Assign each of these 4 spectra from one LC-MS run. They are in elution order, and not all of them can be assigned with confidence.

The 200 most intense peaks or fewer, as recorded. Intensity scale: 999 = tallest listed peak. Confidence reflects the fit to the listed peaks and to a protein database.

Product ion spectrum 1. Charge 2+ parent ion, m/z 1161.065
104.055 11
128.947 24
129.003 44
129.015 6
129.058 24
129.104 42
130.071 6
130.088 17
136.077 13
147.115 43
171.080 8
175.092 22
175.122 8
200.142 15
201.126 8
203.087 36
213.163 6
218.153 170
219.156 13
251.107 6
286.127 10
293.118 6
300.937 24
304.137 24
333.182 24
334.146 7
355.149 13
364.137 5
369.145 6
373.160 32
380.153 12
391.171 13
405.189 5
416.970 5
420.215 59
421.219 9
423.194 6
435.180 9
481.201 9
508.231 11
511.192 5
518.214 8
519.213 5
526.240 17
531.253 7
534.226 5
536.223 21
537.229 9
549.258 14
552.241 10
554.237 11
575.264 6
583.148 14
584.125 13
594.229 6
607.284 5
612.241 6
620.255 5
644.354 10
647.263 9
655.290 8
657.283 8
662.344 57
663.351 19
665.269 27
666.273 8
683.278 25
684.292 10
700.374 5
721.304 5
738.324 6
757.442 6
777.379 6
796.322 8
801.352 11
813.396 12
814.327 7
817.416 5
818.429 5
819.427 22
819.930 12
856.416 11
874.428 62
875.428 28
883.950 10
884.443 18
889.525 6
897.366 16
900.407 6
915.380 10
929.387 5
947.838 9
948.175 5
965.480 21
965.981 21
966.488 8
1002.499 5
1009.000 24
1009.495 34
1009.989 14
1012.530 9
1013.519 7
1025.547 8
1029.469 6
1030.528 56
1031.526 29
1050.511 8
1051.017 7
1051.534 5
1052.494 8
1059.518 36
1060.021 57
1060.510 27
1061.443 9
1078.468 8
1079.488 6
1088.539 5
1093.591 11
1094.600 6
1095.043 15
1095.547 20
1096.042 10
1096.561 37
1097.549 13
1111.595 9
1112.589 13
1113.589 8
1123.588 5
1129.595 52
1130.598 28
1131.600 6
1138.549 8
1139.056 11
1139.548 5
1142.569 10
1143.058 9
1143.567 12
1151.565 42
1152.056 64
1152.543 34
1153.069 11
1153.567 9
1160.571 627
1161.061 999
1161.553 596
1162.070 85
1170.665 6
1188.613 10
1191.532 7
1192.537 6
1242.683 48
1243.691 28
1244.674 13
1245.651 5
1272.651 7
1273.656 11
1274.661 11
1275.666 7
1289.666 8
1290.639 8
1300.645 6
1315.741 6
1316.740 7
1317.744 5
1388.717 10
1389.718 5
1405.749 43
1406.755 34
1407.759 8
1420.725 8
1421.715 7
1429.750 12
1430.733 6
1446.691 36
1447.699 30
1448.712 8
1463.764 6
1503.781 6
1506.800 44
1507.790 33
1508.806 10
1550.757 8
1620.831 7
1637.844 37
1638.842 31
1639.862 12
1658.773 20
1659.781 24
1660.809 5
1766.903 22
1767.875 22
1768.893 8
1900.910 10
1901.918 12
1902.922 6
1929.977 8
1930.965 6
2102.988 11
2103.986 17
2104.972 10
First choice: MATSYEMTYIVRPDLESDAK isolated at M+1 [almost certain]
Theoretical neutral mass: 2319.0763 Da; Observed mass: 2320.115 Da (M+1 peak)
Peak annotations:
- imm M, 104.055
- y1-18, 129.104
- y1-17, 130.088
- imm Y, 136.077
- y1, 147.115
- a2, 175.092
- y2-18, 200.142
- y2-17, 201.126
- b2, 203.087
- internal IV, 213.163
- y2, 218.153
- y2 iso1, 219.156
- internal SY, 251.107
- b3-18, 286.127
- internal YE, 293.118
- b3, 304.137
- y3, 333.182
- b4-18, 373.160
- internal SYE, 380.153
- b4, 391.171
- y4, 420.215
- y4 iso1, 421.219
- internal ATSY, 423.194
- internal TSYE, 481.201
- internal SYEM, 511.192
- a5, 526.240
- y5-18, 531.253
- b5-18, 536.223
- b5-18 iso1, 537.229
- y5, 549.258
- b5, 554.237
- internal PDLESD, 657.283
- y6, 662.344
- y6 iso1, 663.351
- b6-18, 665.269
- b6-18 iso1, 666.273
- b6, 683.278
- y7, 777.379
- b7, 814.327
- y14^2+, 819.427
- y14^2+ iso1, 819.930
- y8-18, 856.416
- y8, 874.428
- y8 iso1, 875.428
- y15^2+, 883.950
- b8-18, 897.366
- b8, 915.380
- y16^2+, 965.480
- y16^2+ iso1, 965.981
- y16^2+ iso2, 966.488
- y17^2+, 1009.000
- y17^2+ iso1, 1009.495
- y17^2+ iso2, 1009.989
- y9-18, 1012.530
- y9, 1030.528
- y9 iso1, 1031.526
- y18-18^2+, 1050.511
- y18-18^2+ iso1, 1051.017
- y18^2+, 1059.518
- y18^2+ iso1, 1060.021
- y19^2+, 1095.043
- y19^2+ iso1, 1095.547
- y19^2+ iso2, 1096.042
- y10-18, 1111.595
- y10-18 iso1, 1112.589
- y10-18 iso2, 1113.589
- y10, 1129.595
- y10 iso1, 1130.598
- y10 iso2, 1131.600
- precursor-18^2+, 1151.565
- b10, 1191.532
- b10 iso1, 1192.537
- y11, 1242.683
- y11 iso1, 1243.691
- y12-17, 1388.717
- y12-17 iso1, 1389.718
- y12, 1405.749
- y12 iso1, 1406.755
- y12 iso2, 1407.759
- b12, 1446.691
- b12 iso1, 1447.699
- b12 iso2, 1448.712
- y13, 1506.800
- y14-17, 1620.831
- y14, 1637.844
- y14 iso1, 1638.842
- b14, 1658.773
- b14 iso1, 1659.781
- y15, 1766.903
- b16, 1900.910
- b16 iso1, 1901.918
- b16 iso2, 1902.922
- b18, 2102.988
- b18 iso1, 2103.986
- b18 iso2, 2104.972

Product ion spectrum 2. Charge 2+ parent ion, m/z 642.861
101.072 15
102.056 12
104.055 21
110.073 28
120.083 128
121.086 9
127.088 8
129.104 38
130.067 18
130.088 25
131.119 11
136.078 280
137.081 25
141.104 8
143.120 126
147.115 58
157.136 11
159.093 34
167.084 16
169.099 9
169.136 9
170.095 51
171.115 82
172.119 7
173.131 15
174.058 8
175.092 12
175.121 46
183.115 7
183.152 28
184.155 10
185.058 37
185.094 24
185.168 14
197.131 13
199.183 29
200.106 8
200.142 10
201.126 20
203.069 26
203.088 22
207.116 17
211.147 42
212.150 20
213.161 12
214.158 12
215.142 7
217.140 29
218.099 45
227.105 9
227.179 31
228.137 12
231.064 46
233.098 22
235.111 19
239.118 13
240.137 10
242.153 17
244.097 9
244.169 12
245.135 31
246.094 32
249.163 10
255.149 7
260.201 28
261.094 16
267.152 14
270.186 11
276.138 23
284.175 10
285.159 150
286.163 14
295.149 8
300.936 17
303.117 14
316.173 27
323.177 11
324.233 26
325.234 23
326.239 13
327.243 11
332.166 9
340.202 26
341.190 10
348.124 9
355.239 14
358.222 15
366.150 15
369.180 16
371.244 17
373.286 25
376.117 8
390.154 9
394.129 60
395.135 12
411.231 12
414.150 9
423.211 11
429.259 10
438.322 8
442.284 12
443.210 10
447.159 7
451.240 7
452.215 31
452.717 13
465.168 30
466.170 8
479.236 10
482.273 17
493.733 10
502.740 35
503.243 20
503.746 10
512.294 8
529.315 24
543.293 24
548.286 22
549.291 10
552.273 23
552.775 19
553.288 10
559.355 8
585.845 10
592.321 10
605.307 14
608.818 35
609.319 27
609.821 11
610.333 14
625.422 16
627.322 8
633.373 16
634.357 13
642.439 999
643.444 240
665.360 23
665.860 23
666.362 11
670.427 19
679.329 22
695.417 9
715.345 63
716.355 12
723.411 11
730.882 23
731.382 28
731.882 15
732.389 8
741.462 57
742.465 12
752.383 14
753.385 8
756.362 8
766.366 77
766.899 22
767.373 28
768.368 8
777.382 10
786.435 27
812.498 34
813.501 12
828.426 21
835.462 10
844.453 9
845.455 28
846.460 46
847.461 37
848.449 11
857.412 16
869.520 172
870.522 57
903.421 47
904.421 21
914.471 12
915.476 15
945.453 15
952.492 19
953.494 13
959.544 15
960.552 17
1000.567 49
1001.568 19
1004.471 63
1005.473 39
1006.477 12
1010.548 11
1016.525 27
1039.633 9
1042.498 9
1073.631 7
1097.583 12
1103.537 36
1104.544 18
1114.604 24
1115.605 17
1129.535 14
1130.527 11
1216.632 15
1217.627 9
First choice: GINMGAAN(-nh3)SILIK [more likely than not]
Observed mass: 1283.707 Da
Peak annotations:
- imm M, 104.055
- y1-18, 129.104
- y1-17, 130.088
- a2, 143.120
- y1, 147.115
- b2, 171.115
- b2 iso1, 172.119
- internal GAA, 200.106
- y2, 260.201
- b3-18, 267.152
- b3, 285.159
- b3 iso1, 286.163
- internal NMG, 303.117
- internal AN(-nh3)SI, 369.180
- y3, 373.286
- internal N(-nh3)SIL, 411.231
- y6, 670.427
- y7, 741.462
- y7 iso1, 742.465
- y8, 812.498
- y8 iso1, 813.501
- y9, 869.520
- y9 iso1, 870.522
- y10, 1000.567
- y10 iso1, 1001.568
- y11-17, 1097.583
- y11, 1114.604
- y11 iso1, 1115.605

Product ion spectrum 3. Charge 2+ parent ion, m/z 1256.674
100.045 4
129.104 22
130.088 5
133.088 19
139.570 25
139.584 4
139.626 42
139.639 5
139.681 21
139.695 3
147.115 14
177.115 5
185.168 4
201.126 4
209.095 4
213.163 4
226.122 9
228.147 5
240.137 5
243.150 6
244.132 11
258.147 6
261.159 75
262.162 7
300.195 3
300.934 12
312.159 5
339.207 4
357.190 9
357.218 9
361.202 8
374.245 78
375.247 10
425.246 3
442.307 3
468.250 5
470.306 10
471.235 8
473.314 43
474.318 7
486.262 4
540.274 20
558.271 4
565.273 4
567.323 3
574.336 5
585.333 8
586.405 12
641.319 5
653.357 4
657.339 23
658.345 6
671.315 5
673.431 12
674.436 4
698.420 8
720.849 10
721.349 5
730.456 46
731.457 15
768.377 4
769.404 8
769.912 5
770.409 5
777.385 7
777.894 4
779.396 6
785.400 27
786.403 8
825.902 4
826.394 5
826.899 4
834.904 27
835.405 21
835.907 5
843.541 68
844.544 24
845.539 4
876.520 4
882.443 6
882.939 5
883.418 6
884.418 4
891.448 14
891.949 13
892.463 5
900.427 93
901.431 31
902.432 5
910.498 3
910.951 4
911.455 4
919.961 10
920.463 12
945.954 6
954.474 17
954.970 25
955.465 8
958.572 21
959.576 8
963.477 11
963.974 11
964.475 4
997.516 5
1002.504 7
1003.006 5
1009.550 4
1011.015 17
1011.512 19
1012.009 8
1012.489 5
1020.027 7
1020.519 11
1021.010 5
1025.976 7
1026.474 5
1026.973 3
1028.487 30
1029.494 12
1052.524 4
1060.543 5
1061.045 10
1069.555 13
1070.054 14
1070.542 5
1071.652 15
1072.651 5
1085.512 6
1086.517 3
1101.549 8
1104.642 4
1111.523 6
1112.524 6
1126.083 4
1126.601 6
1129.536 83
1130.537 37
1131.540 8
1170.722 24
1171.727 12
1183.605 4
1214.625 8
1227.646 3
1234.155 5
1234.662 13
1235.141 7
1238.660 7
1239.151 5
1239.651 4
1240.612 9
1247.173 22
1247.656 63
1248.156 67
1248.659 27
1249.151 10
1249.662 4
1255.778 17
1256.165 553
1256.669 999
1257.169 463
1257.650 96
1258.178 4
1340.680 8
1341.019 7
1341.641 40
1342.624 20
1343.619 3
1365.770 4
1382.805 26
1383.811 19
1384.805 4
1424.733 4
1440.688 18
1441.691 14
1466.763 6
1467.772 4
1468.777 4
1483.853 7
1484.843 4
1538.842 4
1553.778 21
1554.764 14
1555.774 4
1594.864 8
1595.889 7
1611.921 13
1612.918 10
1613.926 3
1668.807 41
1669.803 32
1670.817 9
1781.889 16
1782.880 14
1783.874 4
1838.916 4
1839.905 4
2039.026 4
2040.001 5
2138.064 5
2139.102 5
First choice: RAENSVQDQTPDVLDIGSLVINK isolated at M+1 [almost certain]
Theoretical neutral mass: 2510.2976 Da; Protein: DNA-binding response regulator, OmpR family (C122C_0779, A0A9Q3SZC8); Observed mass: 2511.333 Da (M+1 peak)
Peak annotations:
- y1-18, 129.104
- y1-17, 130.088
- y1, 147.115
- internal VL-28, 185.168
- internal SL, 201.126
- internal VL, 213.163
- b2, 228.147
- internal IGS-18, 240.137
- y2-18, 243.150
- y2-17, 244.132
- internal IGS, 258.147
- y2, 261.159
- y2 iso1, 262.162
- internal SLV, 300.195
- internal PDV, 312.159
- b3, 357.190
- y3-17, 357.218
- y3, 374.245
- y3 iso1, 375.247
- internal PDVL, 425.246
- b4, 471.235
- y4, 473.314
- y4 iso1, 474.318
- internal PDVLD, 540.274
- b5, 558.271
- y5, 586.405
- internal PDVLDI, 653.357
- b6, 657.339
- b6 iso1, 658.345
- b12^2+, 671.315
- y6, 673.431
- y6 iso1, 674.436
- b13^2+, 720.849
- b13^2+ iso1, 721.349
- y7, 730.456
- y7 iso1, 731.457
- b7-17, 768.377
- b14^2+, 777.385
- b14^2+ iso1, 777.894
- b7, 785.400
- b7 iso1, 786.403
- b15-18^2+, 825.902
- b15-17^2+, 826.394
- b15-17^2+ iso1, 826.899
- b15^2+, 834.904
- b15^2+ iso1, 835.405
- b15^2+ iso2, 835.907
- y8, 843.541
- y8 iso1, 844.544
- b16-18^2+, 882.443
- b16-18^2+ iso1, 882.939
- b16^2+, 891.448
- b16^2+ iso1, 891.949
- b8, 900.427
- b8 iso1, 901.431
- b8 iso2, 902.432
- b17-18^2+, 910.951
- b17-18^2+ iso1, 911.455
- b17^2+, 919.961
- b17^2+ iso1, 920.463
- b18-18^2+, 954.474
- b18-17^2+, 954.970
- b18-17^2+ iso1, 955.465
- y9, 958.572
- y9 iso1, 959.576
- b18^2+, 963.477
- b18^2+ iso1, 963.974
- b18^2+ iso2, 964.475
- b19-18^2+, 1011.015
- b19-18^2+ iso1, 1011.512
- b19-18^2+ iso2, 1012.009
- b19^2+, 1020.027
- b9, 1028.487
- b9 iso1, 1029.494
- b20-18^2+, 1060.543
- b20-17^2+, 1061.045
- b20^2+, 1069.555
- b20^2+ iso1, 1070.054
- y10, 1071.652
- y10 iso1, 1072.651
- a10, 1101.549
- b10-18, 1111.523
- b10-18 iso1, 1112.524
- b10, 1129.536
- b10 iso1, 1130.537
- b10 iso2, 1131.540
- y11, 1170.722
- y11 iso1, 1171.727
- precursor-18^2+, 1247.173
- precursor-17^2+, 1247.656
- precursor-17^2+ iso1, 1248.156
- precursor-17^2+ iso2, 1248.659
- precursor-17^2+ iso3, 1249.151
- precursor^2+, 1256.165
- precursor^2+ iso1, 1256.669
- precursor^2+ iso2, 1257.169
- y13-17, 1365.770
- y13, 1382.805
- y13 iso1, 1383.811
- y13 iso2, 1384.805
- b13, 1440.688
- b13 iso1, 1441.691
- y14, 1483.853
- b14, 1553.778
- y15, 1611.921
- y15 iso1, 1612.918
- y15 iso2, 1613.926
- b15, 1668.807
- b15 iso1, 1669.803
- b15 iso2, 1670.817
- b16, 1781.889
- b16 iso1, 1782.880
- b16 iso2, 1783.874
- b17, 1838.916
- b17 iso1, 1839.905
- b19, 2039.026

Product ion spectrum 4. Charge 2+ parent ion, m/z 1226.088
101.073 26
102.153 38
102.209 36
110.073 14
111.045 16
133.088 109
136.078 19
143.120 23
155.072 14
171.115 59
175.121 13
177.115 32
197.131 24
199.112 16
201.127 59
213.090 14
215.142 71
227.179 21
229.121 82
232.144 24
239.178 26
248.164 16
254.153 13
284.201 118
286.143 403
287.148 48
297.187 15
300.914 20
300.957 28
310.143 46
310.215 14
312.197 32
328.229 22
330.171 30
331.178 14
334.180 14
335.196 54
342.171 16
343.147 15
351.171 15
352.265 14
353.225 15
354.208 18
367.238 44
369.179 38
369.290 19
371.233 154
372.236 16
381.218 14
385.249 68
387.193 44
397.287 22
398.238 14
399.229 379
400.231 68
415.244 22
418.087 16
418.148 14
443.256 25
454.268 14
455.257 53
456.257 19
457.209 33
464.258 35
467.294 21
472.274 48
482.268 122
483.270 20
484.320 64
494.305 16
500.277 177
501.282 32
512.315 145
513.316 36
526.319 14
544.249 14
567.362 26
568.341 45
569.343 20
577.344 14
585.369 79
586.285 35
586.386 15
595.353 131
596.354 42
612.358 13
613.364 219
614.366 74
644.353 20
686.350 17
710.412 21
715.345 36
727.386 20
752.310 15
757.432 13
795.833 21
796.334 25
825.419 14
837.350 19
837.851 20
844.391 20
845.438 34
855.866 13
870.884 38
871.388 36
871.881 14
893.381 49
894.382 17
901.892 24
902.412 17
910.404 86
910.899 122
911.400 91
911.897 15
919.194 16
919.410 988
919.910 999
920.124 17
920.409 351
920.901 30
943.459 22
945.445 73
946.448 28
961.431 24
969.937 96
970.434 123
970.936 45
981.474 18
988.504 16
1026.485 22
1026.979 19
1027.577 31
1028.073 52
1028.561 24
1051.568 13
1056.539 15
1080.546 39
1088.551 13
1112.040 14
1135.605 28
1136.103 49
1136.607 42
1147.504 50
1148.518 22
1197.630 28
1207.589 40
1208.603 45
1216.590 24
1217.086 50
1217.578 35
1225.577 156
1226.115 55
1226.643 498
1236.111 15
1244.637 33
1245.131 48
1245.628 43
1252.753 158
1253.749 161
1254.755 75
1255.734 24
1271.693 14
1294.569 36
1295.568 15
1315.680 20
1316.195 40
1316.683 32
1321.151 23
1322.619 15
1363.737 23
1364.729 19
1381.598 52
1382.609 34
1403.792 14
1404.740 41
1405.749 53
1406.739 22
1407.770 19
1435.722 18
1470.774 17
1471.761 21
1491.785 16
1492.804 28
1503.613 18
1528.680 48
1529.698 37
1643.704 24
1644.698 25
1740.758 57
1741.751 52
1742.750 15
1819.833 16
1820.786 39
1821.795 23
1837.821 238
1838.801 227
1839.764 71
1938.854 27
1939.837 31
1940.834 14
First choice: DIGLLTPPDFSFSDTEENHSTK isolated at M+1 [almost certain]
Theoretical neutral mass: 2449.1285 Da; Protein: NAD(P)H-hydrate epimerase (nnrE, A0A9Q3SY83); Observed mass: 2450.161 Da (M+1 peak)
Peak annotations:
- imm H, 110.073
- internal IG-28, 143.120
- internal IG, 171.115
- internal LT-18, 197.131
- internal TP, 199.112
- a2, 201.127
- internal PD, 213.090
- internal LT, 215.142
- internal LL, 227.179
- b2, 229.121
- y2, 248.164
- internal IGL, 284.201
- b3, 286.143
- b3 iso1, 287.148
- internal PPD, 310.143
- internal LLT-18, 310.215
- internal LTP, 312.197
- internal LLT, 328.229
- y3, 335.196
- a4, 371.233
- a4 iso1, 372.236
- b4-18, 381.218
- internal GLLT, 385.249
- internal IGLL, 397.287
- b4, 399.229
- b4 iso1, 400.231
- a5, 484.320
- b5-18, 494.305
- b5, 512.315
- b5 iso1, 513.316
- internal PPDFS, 544.249
- a6, 585.369
- b6-18, 595.353
- b6-18 iso1, 596.354
- b6, 613.364
- b6 iso1, 614.366
- b7, 710.412
- y6, 715.345
- y7, 844.391
- y15^2+, 870.884
- y15^2+ iso1, 871.388
- y15^2+ iso2, 871.881
- y16-18^2+, 910.404
- y16-17^2+, 910.899
- y16-17^2+ iso1, 911.400
- y16-17^2+ iso2, 911.897
- y16^2+, 919.410
- y16^2+ iso1, 919.910
- y16^2+ iso2, 920.409
- y8, 945.445
- y8 iso1, 946.448
- y17-17^2+, 961.431
- y17^2+, 969.937
- y17^2+ iso1, 970.434
- y17^2+ iso2, 970.936
- y18^2+, 1026.485
- y18^2+ iso1, 1026.979
- b10-18, 1051.568
- y10, 1147.504
- precursor-18^2+, 1216.590
- precursor-17^2+, 1217.086
- precursor-17^2+ iso1, 1217.578
- y11, 1294.569
- y11 iso1, 1295.568
- y12, 1381.598
- y12 iso1, 1382.609
- y13, 1528.680
- y14, 1643.704
- y14 iso1, 1644.698
- y15, 1740.758
- y15 iso1, 1741.751
- y15 iso2, 1742.750
- y16-17, 1820.786
- y16-17 iso1, 1821.795
- y16, 1837.821
- y17, 1938.854

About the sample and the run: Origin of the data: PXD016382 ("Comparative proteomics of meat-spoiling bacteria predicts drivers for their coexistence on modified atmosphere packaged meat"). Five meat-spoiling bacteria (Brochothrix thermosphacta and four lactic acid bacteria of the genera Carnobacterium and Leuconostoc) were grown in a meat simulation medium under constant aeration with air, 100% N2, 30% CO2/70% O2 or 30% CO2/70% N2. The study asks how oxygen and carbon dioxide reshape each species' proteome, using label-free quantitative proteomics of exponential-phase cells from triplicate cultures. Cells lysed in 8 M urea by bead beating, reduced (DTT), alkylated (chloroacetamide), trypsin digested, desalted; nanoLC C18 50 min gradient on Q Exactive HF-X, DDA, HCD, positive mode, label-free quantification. Recorded for this sample: material: bacterial cells; medium: meat simulation medium; time: exponential growth phase. Proteolytic enzyme: trypsin. Instrument = Q Exactive HF-X; fragmentation = HCD.